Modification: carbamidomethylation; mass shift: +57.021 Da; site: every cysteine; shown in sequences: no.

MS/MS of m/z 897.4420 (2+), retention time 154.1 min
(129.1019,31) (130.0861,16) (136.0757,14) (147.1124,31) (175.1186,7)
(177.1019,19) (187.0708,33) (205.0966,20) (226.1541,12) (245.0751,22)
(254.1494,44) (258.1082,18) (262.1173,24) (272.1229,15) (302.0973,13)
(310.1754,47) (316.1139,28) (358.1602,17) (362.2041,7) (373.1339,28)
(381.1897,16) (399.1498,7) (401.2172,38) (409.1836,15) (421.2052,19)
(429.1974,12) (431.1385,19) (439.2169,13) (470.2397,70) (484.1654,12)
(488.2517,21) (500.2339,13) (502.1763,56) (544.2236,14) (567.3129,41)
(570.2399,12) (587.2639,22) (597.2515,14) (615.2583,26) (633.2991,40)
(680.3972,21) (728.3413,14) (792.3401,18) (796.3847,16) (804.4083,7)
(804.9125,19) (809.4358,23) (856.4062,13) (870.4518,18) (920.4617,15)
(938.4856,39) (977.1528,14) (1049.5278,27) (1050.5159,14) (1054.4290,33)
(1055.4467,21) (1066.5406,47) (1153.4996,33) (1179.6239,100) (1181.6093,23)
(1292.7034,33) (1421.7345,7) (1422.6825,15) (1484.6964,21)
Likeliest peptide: ADADEILQEEIKEYK
Certainty: 99%
PTMs: none
Mass error: -2.0 ppm
Organism: Homo sapiens
Order taken from the database: A1-D2
Identified fragments: 129.1019 (y1-H2O), 130.0861 (y1-NH3), 136.0757 (imm(Y)), 147.1124 (y1), 187.0708 (b2), 245.0751 (internal DE), 258.1082 (b3), 302.0973 (internal DAD), 310.1754 (y2), 316.1139 (internal ADE), 358.1602 (internal DEI), 373.1339 (b4), 421.2052 (y3-H2O), 429.1974 (internal ADEI), 431.1385 (internal DADE), 439.2169 (y3), 484.1654 (b5-H2O), 500.2339 (internal LQEE), 502.1763 (b5), 567.3129 (y4), 587.2639 (a6), 597.2515 (b6-H2O), 615.2583 (b6), 680.3972 (y5), 728.3413 (b7), 804.4083 (y13++), 809.4358 (y6), 856.4062 (b8), 920.4617 (y7-H2O), 938.4856 (y7), 1066.5406 (y8), 1179.6239 (y9), 1292.7034 (y10), 1421.7345 (y11), 1484.6964 (b13)

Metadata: The origin of the sample is Homo sapiens. Experimental condition: strain: K562; treatment: none (nuclear proteome); extract: nuclear extract, FASP digest; method: label-free, UPS2 spike-in. Fragmentation = HCD.